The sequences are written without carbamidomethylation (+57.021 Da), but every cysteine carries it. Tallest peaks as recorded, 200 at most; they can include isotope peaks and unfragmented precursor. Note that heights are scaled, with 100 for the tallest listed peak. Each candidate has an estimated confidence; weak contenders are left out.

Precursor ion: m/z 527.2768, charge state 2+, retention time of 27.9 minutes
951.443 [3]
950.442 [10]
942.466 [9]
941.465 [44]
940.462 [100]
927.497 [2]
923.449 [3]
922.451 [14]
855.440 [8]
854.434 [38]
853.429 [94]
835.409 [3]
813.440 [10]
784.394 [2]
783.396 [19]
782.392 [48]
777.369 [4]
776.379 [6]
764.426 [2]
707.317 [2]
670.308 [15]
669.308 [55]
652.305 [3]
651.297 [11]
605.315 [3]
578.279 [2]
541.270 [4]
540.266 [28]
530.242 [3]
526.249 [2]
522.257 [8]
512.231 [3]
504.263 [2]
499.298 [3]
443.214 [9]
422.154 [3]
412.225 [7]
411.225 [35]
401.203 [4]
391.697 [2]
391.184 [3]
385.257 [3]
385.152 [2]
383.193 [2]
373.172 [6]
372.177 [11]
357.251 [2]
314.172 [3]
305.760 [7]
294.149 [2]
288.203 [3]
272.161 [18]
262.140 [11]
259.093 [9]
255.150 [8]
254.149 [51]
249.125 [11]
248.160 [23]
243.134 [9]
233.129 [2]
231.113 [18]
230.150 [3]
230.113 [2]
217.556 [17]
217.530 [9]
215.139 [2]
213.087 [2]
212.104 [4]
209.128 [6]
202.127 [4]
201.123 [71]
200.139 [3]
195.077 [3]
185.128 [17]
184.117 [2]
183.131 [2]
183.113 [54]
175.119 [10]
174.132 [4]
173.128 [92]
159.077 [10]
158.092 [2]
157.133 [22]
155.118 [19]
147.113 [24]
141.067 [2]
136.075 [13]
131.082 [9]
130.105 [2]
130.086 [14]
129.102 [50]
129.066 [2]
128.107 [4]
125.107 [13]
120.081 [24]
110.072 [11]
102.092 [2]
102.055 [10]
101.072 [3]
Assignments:
147.11 y1
248.16 y2
411.23 y3
540.27 y4
669.31 y5
782.39 y6
391.70 y6^2
853.43 y7
940.46 y8
201.12 b2
272.16 b3
129.10 y1-18
130.09 y1-17
230.15 y2-18
522.26 y4-18
651.30 y5-18
922.45 y8-18
183.11 b2-18
254.15 b3-18
173.13 a2
131.08 int SA-28
141.07 int SA-18
157.13 int AL-28
159.08 int SA
185.13 int AL
215.14 int LE-28
243.13 int LE
259.09 int EE
314.17 int ALE
372.18 int LEE
401.20 int SALE
422.15 int EEY
443.21 int ALEE
102.06 E immonium
136.08 Y immonium
130.11 y1-18 iso1
174.13 a2 iso1
184.12 b2-18 iso1
202.13 b2 iso1
255.15 b3-18 iso1
412.23 y3 iso1
541.27 y4 iso1
652.31 y5-18 iso1
670.31 y5 iso1
783.40 y6 iso1
784.39 y6 iso2
854.43 y7 iso1
855.44 y7 iso2
923.45 y8-18 iso1
941.47 y8 iso1
942.47 y8 iso2
Match: LSALEEYTK (prob. 99%)
Mods: none | Chemical formula: C47H76N10O17 | Calculated monoisotopic mass: 1052.5390 Da | Error: +0.1 ppm | Bond coverage: 8 of 8 | Source protein: Apolipoprotein A-I (APOA1, P02647) | Position in protein: 254-262 | Observed mass: 1052.539 Da | Termini: one end was not made by the enzyme

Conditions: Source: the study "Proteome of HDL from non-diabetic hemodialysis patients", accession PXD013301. The sample was obtained from Homo sapiens. Sample conditions: material: HDL from plasma; clinical group: healthy control (potential kidney donor). Digestion: trypsin. Data were collected on Q Exactive.